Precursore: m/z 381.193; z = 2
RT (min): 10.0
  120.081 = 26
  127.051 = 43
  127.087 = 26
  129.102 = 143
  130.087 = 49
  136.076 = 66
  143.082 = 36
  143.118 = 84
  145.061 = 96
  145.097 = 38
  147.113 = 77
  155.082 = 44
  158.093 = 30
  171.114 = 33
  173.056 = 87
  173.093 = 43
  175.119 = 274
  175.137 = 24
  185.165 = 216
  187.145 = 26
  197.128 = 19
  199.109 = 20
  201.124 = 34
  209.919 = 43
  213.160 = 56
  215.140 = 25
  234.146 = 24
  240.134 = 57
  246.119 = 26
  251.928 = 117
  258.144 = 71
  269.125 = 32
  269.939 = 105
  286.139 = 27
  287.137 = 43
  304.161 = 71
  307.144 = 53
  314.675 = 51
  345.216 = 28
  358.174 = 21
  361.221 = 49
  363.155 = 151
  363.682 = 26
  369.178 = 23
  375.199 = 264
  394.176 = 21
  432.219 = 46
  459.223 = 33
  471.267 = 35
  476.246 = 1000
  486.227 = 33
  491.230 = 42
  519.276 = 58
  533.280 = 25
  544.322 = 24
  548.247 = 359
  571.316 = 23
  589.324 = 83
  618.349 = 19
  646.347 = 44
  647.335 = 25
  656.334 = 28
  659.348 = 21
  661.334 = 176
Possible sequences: {"DGLTAER": "99%"}
Modified residues: none | Elemental formula: C30H52N10O13 | Calculated monoisotopic mass: 760.3715 Da | Bonds covered: 6 of 6 | From protein: Keratin, type II cytoskeletal 2 epidermal (KRT2, P35908) | Taxon: Homo sapiens | Peptide ends: one end was not made by the enzyme | Residues whose order the peaks leave open: none
Fragment annotation: GL-CO internal at 143.118, a2 at 145.061, TA-CO internal at 145.097, TA-H2O internal at 155.082, y1-NH3 at 158.093, GL internal at 171.114, b2 at 173.056, TA internal at 173.093, y1 at 175.119, LT-CO internal at 187.145, LT-H2O internal at 197.128, LT internal at 215.140, a3 at 258.144, b3 at 286.139, y2-NH3 at 287.137, y2 at 304.161, y6-H2O++ at 314.675, y3-NH3 at 358.174, b4-H2O at 369.178, y3 at 375.199, y4-NH3 at 459.223, y4 at 476.246, y5-H2O at 571.316, y5 at 589.324, y6 at 646.347

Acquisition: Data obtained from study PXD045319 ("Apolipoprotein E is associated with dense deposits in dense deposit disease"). The origin of the sample is Homo sapiens. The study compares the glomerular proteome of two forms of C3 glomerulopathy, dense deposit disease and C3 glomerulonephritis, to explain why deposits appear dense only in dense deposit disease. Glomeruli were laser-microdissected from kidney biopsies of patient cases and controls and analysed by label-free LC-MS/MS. FFPE kidney sections; glomeruli laser-microdissected, heat-extracted in Tris/zwittergent, reduced (TCEP), alkylated, trypsin/LysC digested; nanoLC C18 80-min gradient, DDA on Orbitrap Exploris 480 or Q Exactive HF. Conditions of this sample: material: laser-microdissected glomeruli (FFPE kidney biopsy). The digestion used trypsin.